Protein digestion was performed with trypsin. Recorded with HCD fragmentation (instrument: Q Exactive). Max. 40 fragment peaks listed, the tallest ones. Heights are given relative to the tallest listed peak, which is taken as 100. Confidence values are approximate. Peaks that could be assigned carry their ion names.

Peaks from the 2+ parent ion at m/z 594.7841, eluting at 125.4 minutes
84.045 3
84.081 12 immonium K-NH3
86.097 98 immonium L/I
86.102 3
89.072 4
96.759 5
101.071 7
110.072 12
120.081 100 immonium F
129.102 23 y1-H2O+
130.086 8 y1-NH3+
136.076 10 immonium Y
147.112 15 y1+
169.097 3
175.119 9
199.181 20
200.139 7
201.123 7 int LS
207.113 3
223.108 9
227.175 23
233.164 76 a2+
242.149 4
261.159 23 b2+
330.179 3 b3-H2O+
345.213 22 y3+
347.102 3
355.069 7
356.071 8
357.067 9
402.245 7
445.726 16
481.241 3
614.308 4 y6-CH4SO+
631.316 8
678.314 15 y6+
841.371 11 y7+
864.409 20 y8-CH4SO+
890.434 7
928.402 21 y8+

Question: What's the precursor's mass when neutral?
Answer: Computed: 1187.554 Da. Method: (m/z − 1.00728) × 2.

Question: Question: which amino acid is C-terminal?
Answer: K, lysine.

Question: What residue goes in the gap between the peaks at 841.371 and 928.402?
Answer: Peak-to-peak difference 87.031; matches serine (S), residue mass 87.032.

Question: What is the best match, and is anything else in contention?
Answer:
1. FLSYAM[Oxidation]DPTK (0.99)